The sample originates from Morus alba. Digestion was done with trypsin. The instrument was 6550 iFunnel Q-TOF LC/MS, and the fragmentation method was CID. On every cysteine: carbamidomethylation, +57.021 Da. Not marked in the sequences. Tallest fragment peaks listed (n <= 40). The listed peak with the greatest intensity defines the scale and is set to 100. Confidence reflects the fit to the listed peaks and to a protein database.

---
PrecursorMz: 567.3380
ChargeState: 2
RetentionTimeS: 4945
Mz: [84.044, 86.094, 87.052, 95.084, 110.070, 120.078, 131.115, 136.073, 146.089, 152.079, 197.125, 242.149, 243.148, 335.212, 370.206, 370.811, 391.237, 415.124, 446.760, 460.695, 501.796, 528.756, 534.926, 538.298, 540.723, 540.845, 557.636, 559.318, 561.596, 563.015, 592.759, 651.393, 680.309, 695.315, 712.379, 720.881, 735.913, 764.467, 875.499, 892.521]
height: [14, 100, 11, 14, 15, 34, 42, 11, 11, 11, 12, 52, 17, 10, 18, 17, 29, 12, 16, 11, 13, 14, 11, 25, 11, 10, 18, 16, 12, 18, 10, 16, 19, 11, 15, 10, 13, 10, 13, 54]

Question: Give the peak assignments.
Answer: y3 = 391.237, y4 = 538.298, y5 = 651.393, y6 = 764.467, y7 = 892.521, y7^2 = 446.760, b2 = 242.149, b3 = 370.206, y7-17 = 875.499, Imm-Q-17 = 84.044, Imm-L/I = 86.094, Imm-F = 120.078

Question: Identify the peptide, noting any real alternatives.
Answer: LQQIIFPFK (prob. 0.99)